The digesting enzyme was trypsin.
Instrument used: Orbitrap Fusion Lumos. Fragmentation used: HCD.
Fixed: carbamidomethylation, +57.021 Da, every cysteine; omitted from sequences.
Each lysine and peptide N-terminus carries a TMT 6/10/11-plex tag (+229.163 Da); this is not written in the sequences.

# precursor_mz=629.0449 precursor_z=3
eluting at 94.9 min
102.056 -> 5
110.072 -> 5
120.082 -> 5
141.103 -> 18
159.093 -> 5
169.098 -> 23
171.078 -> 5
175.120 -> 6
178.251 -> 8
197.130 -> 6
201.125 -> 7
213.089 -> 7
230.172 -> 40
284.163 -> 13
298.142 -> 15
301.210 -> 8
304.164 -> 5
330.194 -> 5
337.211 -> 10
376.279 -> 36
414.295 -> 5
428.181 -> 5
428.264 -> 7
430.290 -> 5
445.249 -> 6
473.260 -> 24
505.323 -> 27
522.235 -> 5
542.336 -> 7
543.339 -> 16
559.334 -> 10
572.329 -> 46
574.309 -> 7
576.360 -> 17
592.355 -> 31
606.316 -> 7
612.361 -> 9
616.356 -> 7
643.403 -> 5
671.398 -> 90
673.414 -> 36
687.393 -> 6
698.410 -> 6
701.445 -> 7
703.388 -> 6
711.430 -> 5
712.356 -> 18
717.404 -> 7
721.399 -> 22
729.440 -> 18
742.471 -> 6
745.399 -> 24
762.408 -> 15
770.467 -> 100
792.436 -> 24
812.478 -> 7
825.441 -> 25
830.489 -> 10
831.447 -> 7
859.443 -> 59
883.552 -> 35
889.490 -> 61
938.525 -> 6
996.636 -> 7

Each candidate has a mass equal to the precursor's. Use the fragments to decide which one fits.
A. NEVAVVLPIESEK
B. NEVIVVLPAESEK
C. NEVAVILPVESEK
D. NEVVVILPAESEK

Final answer: D, NEVVVILPAESEK. Matched b and y ions by option: 6 for A, 11 for B, 6 for C and 13 for D.

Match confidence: 0.99
Fragment matches: 102.056 (E immonium); 141.103 (int PA-CO); 169.098 (int PA); 230.172 (tag ion); 298.142 (int PAE); 376.279 (y(1)); 445.249 (y(6)++); 473.260 (b(2)); 505.323 (y(2)); 572.329 (b(3)); 592.355 (y(3)); 643.403 (a(4)); 671.398 (b(4)); 703.388 (y(4)-H2O); 721.399 (y(4)); 742.471 (a(5)); 770.467 (b(5)); 792.436 (y(5)); 883.552 (b(6)); 889.490 (y(6)); 996.636 (b(7))